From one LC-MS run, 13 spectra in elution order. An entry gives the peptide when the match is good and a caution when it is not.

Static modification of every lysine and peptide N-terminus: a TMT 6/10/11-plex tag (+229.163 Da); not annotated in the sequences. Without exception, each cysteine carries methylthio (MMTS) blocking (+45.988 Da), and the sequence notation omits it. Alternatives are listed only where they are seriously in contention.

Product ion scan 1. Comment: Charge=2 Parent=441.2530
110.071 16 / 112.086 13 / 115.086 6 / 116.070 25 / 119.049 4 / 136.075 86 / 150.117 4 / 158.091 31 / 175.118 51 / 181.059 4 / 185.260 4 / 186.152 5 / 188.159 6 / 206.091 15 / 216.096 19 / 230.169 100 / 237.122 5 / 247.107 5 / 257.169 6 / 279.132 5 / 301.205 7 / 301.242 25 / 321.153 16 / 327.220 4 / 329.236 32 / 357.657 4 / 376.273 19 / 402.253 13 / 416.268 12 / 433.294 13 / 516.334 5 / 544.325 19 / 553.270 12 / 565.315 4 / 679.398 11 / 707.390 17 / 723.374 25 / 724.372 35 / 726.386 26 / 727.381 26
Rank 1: none found

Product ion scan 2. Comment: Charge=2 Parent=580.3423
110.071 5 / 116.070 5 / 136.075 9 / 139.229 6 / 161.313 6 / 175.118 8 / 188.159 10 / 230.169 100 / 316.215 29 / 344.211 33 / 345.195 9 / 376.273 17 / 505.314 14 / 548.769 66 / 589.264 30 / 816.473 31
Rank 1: no confident match

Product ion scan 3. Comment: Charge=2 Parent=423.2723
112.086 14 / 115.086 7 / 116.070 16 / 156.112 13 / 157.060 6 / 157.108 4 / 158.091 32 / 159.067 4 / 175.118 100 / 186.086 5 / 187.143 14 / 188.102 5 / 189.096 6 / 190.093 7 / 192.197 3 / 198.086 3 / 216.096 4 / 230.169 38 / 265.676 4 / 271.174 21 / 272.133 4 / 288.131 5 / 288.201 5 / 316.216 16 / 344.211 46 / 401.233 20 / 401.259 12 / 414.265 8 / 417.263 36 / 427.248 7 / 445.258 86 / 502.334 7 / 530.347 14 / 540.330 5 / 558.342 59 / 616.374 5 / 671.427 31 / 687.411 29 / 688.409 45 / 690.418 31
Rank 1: unknown

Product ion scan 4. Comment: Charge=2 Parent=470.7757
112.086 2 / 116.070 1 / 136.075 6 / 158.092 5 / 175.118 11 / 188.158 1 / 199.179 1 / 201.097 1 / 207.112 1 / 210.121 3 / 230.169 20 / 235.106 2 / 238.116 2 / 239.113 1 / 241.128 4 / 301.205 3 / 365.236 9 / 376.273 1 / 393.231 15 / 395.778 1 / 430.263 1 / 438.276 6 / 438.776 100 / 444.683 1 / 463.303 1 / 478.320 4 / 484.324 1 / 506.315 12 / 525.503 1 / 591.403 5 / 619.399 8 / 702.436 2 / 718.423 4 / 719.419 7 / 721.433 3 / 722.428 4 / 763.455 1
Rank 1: unassigned

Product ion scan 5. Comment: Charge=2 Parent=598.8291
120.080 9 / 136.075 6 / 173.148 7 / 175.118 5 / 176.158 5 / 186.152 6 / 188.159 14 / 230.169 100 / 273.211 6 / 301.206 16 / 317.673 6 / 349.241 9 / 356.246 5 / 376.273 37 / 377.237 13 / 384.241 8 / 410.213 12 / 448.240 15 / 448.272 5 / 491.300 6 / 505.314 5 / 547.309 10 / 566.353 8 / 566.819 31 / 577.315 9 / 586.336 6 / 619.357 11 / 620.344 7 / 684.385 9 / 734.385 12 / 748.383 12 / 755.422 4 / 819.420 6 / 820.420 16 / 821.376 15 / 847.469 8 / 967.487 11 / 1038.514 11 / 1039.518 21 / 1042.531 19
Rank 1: unidentified
Part of the spectrum fits: AM[+15.9949]VSNAQLDNEK, 3+, precursor 598.65. Ions: y1 = 376.273 | b2 = 448.240 | b3 = 547.309 | y3 = 619.357 | y4 = 734.385 | b5 = 748.383 | b6 = 819.420 | y5 = 847.469

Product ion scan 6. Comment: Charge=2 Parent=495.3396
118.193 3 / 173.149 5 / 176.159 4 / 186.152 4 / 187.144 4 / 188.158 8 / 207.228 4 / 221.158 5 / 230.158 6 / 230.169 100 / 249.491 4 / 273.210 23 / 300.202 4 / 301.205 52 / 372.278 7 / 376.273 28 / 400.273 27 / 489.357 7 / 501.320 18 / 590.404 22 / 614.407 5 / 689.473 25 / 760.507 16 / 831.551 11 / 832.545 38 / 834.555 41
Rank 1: no confident match

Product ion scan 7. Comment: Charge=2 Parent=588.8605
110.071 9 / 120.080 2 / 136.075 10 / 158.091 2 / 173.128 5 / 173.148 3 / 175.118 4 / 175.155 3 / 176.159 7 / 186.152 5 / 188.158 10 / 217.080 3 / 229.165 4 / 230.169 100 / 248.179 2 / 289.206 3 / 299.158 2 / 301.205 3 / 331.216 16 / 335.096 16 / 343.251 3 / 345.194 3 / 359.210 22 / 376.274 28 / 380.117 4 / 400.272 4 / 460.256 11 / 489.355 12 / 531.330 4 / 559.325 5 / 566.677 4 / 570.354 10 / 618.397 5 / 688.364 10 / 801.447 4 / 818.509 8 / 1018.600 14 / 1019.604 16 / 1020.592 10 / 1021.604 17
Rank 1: unidentified

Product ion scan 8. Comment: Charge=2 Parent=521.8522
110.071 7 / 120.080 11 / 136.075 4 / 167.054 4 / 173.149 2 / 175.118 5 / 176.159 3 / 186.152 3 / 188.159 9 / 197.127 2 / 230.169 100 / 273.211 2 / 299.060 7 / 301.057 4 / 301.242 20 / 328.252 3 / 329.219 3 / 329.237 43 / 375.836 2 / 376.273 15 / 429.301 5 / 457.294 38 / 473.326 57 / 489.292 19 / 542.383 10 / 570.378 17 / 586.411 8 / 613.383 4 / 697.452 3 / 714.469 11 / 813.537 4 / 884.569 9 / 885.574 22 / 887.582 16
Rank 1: no peptide assigned

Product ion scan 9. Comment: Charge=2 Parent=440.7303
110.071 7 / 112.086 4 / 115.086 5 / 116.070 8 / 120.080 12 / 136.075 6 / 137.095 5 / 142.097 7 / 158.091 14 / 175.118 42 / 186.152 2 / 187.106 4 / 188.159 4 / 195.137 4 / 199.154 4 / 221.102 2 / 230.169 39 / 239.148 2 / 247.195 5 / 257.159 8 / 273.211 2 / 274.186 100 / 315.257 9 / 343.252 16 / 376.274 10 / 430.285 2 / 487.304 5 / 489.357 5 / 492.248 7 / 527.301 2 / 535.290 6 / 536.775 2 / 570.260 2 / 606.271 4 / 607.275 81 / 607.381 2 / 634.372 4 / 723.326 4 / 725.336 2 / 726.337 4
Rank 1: no confident match

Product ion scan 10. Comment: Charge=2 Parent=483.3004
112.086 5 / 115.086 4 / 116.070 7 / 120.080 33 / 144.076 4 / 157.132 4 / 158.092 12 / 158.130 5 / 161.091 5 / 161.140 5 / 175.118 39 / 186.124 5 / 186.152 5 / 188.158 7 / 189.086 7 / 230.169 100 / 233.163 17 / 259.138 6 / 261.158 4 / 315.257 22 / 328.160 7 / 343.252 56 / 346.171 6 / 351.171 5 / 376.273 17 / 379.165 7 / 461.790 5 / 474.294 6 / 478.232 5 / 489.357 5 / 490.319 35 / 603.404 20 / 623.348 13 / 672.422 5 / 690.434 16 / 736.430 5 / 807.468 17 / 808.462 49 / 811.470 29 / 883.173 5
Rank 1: no peptide assigned

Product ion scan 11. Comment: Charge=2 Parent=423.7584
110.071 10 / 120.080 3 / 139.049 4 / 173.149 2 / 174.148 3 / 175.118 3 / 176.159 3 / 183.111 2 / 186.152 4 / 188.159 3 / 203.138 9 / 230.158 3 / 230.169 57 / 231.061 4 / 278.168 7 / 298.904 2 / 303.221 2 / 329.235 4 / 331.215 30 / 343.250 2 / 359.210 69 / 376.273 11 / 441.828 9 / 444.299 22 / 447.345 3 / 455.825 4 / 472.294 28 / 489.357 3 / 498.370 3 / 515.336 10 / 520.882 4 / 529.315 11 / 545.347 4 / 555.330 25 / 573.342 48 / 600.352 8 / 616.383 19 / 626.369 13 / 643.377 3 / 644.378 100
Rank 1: no reliable match

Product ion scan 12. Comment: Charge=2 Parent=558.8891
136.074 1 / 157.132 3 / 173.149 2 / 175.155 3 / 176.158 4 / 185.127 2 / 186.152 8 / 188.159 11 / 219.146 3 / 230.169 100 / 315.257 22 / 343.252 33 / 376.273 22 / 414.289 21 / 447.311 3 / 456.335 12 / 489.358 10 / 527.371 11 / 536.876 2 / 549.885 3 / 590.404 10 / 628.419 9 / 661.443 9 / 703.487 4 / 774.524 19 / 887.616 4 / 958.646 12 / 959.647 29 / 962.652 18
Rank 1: unassigned

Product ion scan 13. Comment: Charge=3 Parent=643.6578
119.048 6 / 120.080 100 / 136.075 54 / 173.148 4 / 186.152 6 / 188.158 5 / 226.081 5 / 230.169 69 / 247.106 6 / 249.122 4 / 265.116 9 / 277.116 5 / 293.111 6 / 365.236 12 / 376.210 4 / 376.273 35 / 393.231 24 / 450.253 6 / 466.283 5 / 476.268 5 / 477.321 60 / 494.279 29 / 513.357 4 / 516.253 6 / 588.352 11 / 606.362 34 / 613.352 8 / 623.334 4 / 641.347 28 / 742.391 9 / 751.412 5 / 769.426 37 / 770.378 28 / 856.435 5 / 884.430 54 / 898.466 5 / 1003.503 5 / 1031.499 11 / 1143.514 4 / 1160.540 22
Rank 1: unidentified

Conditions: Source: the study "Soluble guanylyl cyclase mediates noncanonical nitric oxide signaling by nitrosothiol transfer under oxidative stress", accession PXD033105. Species in the dataset: Mus musculus and Rattus norvegicus. Enzymatic digestion was performed using trypsin. Instrument of acquisition: Q Exactive HF.